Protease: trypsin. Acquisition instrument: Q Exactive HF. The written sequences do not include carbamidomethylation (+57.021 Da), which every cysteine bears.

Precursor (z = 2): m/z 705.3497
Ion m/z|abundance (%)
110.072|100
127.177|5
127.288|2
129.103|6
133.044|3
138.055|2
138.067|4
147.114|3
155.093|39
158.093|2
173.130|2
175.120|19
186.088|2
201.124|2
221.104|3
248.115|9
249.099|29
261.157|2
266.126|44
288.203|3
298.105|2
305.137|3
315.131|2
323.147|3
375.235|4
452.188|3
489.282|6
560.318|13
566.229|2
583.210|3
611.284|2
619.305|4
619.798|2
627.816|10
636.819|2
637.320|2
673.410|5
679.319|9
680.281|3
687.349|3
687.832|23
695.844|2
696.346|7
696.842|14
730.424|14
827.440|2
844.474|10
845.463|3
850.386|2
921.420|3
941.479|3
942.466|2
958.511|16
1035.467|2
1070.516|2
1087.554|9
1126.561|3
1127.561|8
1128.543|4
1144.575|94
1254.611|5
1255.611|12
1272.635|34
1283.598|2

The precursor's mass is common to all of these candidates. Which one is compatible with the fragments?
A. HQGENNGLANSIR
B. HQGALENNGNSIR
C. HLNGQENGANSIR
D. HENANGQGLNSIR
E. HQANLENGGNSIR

Candidate A. b and y ions matched in the spectrum: 21 for A, 12 for B, 11 for C, 12 for D and 10 for E.

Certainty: 0.99
Labelled peaks: 110.072: Imm-H, 158.093: y1-NH3, 173.130: SI-CO internal, 175.120: y1, 186.088: QG internal, 201.124: SI internal, 248.115: b2-H2O, 249.099: b2-NH3, 266.126: b2, 288.203: y2, 305.137: b3-H2O, 315.131: QGE internal, 323.147: b3, 375.235: y3, 452.188: b4, 489.282: y4, 560.318: y5, 566.229: b5, 627.816: y12-H2O++, 636.819: y12++, 637.320: y12++ M+1, 673.410: y6, 680.281: b6, 696.346: precursor-H2O++, 696.842: precursor-NH3++, 730.424: y7, 827.440: y8-NH3, 844.474: y8, 850.386: b8, 921.420: b9, 941.479: y9-NH3, 958.511: y9, 1035.467: b10, 1070.516: y10-NH3, 1087.554: y10, 1126.561: y11-H2O, 1127.561: y11-NH3, 1144.575: y11, 1254.611: y12-H2O, 1255.611: y12-NH3, 1272.635: y12